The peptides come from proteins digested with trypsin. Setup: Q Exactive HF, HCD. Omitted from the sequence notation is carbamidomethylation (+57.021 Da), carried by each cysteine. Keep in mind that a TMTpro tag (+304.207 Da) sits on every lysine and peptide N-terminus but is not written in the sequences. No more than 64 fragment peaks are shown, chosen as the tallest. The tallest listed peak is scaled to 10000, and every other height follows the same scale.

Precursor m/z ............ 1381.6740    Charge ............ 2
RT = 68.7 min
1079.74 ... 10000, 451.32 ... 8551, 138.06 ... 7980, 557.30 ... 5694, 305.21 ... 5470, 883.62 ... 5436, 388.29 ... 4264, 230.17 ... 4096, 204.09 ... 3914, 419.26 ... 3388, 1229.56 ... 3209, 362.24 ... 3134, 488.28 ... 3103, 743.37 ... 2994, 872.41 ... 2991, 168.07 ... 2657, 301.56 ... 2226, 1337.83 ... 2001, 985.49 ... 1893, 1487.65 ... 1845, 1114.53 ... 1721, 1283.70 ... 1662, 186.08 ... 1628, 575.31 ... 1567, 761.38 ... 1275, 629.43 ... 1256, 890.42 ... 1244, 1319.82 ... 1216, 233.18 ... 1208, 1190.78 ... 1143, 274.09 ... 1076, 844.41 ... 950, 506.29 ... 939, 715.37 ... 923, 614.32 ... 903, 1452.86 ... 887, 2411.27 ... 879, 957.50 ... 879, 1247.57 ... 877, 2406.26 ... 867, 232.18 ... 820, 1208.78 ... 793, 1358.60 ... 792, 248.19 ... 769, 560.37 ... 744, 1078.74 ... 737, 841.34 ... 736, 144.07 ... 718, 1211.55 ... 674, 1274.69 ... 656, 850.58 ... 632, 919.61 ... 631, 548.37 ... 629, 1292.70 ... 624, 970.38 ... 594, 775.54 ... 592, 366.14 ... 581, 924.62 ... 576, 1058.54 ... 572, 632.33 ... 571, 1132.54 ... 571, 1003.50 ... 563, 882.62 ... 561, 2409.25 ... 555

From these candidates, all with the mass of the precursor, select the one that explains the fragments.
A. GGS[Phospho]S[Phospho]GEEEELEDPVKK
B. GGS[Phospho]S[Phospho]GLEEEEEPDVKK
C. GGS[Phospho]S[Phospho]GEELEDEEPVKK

Select C (GGS[Phospho]S[Phospho]GEELEDEEPVKK).

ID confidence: very strong
Ion assignments: {"y4": 1079.74, "y1": 451.32, "cleaved tag": 305.21, "y2": 883.62, "b2": 419.26, "b1": 362.24, "b3-H3PO4": 488.28, "y6": 1337.83, "PVK internal": 629.43, "y6-H2O": 1319.82, "y5-H2O": 1190.78, "y7": 1452.86, "y5": 1208.78, "b6-H3PO4": 841.34, "b7-H3PO4": 970.38}